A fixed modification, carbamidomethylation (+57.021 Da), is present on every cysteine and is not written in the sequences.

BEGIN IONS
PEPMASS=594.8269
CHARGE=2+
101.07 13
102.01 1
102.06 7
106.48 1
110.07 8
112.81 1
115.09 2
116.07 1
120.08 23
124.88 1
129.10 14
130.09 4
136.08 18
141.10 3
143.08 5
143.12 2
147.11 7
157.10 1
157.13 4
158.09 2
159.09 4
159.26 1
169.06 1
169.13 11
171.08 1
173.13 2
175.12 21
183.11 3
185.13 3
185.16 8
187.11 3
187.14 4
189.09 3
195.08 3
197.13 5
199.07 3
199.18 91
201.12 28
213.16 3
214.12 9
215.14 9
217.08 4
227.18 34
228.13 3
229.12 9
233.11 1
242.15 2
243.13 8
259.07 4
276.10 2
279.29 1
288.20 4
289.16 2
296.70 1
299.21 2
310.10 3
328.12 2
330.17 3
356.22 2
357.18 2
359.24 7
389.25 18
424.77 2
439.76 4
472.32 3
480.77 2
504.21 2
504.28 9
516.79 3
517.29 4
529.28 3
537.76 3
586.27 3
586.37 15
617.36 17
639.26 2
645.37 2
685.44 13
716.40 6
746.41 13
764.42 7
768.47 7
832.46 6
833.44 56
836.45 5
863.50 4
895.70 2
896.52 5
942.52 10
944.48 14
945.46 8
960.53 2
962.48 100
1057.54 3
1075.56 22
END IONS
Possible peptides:
* ILESELDTLR - 99%
Chemical formula: C51H89N13O19; Precursor mass error: -0.4 ppm; Intensity explained: 61%; Taxon: Danio rerio; Neutral mass: 1187.639 Da; Order taken from the database: none
Peak annotations:
ion	m/z
y8	962.48
a2	199.18
y7	833.44
b2	227.18
int(LD-CO)	201.12
y9	1075.56
y1	175.12
y3	389.25
y5	617.36
y8-H2O	944.48
y6	746.41
y4	504.28
int(TL)	215.14
int(LD)	229.12
int(LE)	243.13
imm E	102.06
int(TL-H2O)	197.13
y2	288.20
int(ES)	217.08
int(TL-CO)	187.14
int(ES-H2O)	199.07
int(LES)	330.17
y9-H2O++	529.28
int(ES-CO)	189.09
y1-NH3	158.09

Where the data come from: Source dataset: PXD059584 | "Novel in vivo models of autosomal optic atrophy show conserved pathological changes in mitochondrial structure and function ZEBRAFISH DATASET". Source species: Danio rerio. The sample: material: larval heads. Proteolytic enzyme: trypsin. Instrument: Q Exactive. The software merged each recognised isotope cluster into one peak at charge 1.